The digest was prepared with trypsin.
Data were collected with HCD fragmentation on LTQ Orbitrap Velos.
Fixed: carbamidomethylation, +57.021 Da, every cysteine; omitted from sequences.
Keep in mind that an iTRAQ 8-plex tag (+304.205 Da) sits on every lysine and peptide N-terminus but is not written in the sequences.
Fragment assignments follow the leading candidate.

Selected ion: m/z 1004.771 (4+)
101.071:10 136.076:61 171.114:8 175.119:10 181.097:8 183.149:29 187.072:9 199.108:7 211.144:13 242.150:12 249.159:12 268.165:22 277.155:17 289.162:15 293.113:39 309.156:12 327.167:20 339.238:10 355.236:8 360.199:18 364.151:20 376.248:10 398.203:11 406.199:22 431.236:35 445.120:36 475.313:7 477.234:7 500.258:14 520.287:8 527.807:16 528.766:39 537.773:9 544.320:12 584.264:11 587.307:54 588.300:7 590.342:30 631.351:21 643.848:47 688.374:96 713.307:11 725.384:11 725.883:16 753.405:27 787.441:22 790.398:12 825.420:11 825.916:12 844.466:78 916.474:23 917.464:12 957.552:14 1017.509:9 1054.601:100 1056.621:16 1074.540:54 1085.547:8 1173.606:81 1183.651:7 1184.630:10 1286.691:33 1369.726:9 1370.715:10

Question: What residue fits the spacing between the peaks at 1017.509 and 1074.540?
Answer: The peaks are 57.031 apart, matching glycine (G) with residue mass 57.021.

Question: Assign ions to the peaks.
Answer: 175.119 = y1 +R, 289.162 = y3 +GG, 360.199 = y4 +A, 431.236 = y5 +A, 544.320 = y6 +I, 631.351 = y7 +S, 688.374 = y8 +G, 787.441 = y9 +V, 844.466 = y10 +G, 957.552 = y11 +L, 1054.601 = y12 +P, 527.807 = y12²⁺, 1183.651 = y13 +E, 475.313 = b2 +GL, 590.342 = b3 +D, 753.405 = b4 +Y, 916.474 = b5 +Y, 1017.509 = b6 +T, 1074.540 = b7 +G, 1173.606 = b8 +V, 1286.691 = b9 +I, 171.114 = internal AV, 181.097 = internal PT-H2O, 183.149 = internal PL-CO, 187.072 = internal GE, 199.108 = internal PT, 211.144 = internal PL, 242.150 = internal LQ, 249.159 = internal IY-CO, 268.165 = internal PLG, 277.155 = internal IY, 293.113 = internal YE, 309.156 = internal PTQ-H2O, 327.167 = internal PTQ, 355.236 = internal LLQ, 364.151 = internal YEA, 398.203 = internal PTQA, 406.199 = internal IYE, 477.234 = internal IYEA, 584.264 = internal PTQAGE, 101.071 = imm Q, 136.076 = imm Y, 917.464 = b5+i

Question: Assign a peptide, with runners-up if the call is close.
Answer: GLDYYTGVIYEAVLLQM(ox)PTQAGEEPLGVGSIAAGGR
Confidence in the match: very strong